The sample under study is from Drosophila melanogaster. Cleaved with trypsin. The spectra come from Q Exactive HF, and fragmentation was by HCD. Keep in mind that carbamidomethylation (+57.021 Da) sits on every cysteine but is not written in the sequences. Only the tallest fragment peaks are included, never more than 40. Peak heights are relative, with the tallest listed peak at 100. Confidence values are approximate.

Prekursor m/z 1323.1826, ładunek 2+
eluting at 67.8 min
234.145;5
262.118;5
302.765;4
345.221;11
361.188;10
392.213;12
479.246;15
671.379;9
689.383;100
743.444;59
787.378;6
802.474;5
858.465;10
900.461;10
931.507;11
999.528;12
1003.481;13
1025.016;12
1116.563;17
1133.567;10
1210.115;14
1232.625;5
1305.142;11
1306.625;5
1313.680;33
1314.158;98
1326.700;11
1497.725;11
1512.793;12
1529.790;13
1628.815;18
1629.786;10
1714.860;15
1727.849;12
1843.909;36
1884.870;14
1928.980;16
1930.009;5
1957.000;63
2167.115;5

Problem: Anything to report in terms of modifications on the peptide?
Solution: None.

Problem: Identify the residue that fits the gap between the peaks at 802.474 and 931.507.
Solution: That is a gap of 129.033, so it matches glutamate (E) (residue mass 129.043).

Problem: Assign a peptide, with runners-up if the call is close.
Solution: NFVVEEERLPISVSDEIPLSSASK, confident

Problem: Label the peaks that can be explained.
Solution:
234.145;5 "y2"
262.118;5 "b2"
302.765;4 "n/a"
345.221;11 "n/a"
361.188;10 "b3"
392.213;12 "y4"
479.246;15 "y5"
671.379;9 "y7-H2O"
689.383;100 "y7"
743.444;59 "n/a"
787.378;6 "n/a"
802.474;5 "y8"
858.465;10 "n/a"
900.461;10 "n/a"
931.507;11 "y9"
999.528;12 "n/a"
1003.481;13 "b8"
1025.016;12 "n/a"
1116.563;17 "b9"
1133.567;10 "y11"
1210.115;14 "n/a"
1232.625;5 "y12"
1305.142;11 "n/a"
1306.625;5 "n/a"
1313.680;33 "n/a"
1314.158;98 "precursor-H2O 2+"
1326.700;11 "b11"
1497.725;11 "n/a"
1512.793;12 "b13"
1529.790;13 "y15"
1628.815;18 "n/a"
1629.786;10 "n/a"
1714.860;15 "b15"
1727.849;12 "n/a"
1843.909;36 "b16"
1884.870;14 "n/a"
1928.980;16 "a17"
1930.009;5 "n/a"
1957.000;63 "b17"
2167.115;5 "b19"